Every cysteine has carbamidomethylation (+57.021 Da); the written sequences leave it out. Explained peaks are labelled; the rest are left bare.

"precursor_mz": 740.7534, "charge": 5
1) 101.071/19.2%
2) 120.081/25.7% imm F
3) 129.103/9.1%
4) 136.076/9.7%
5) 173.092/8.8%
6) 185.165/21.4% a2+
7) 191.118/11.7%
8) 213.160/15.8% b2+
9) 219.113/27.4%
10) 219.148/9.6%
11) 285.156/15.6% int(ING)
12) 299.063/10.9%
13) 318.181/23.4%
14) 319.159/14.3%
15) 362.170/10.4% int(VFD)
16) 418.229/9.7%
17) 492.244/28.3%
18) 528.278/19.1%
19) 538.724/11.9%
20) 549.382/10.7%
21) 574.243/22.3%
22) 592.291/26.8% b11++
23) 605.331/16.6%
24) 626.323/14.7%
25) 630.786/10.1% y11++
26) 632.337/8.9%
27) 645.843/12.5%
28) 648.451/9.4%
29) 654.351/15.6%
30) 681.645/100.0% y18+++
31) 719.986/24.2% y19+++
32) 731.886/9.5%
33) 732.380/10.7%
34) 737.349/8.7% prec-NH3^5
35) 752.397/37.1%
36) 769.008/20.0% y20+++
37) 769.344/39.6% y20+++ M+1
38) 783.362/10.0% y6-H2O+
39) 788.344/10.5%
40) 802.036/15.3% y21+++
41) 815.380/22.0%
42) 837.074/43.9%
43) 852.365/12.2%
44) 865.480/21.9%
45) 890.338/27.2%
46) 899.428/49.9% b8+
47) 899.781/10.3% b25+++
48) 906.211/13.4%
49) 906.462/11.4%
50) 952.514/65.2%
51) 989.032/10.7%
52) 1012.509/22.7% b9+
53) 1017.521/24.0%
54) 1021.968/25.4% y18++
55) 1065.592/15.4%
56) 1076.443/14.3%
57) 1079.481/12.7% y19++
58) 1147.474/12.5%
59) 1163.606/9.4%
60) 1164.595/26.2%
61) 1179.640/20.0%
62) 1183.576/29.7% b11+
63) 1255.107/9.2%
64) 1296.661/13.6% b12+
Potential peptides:
- VLEGHTDFINGLVFDPKEGQ[Deamidated]EIASVSDDHTCRI | probable
Modified residues: deamidation on Q20
Theoretical neutral mass: 3698.7523 Da
Mass error: -5.8 ppm
Share of listed intensity explained: 40%
Backbone bonds with an ion: 10 of 32
Taxon: Homo sapiens

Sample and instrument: Origin (species): Homo sapiens. Conditions of this sample: strain: Jurkat; extract: K-GG peptide immunoprecipitation; method: SILAC triple labelling (light/medium/heavy), basic reversed-phase fractionation; fraction: basic reversed-phase fraction 3. The experiment used HCD for fragmentation.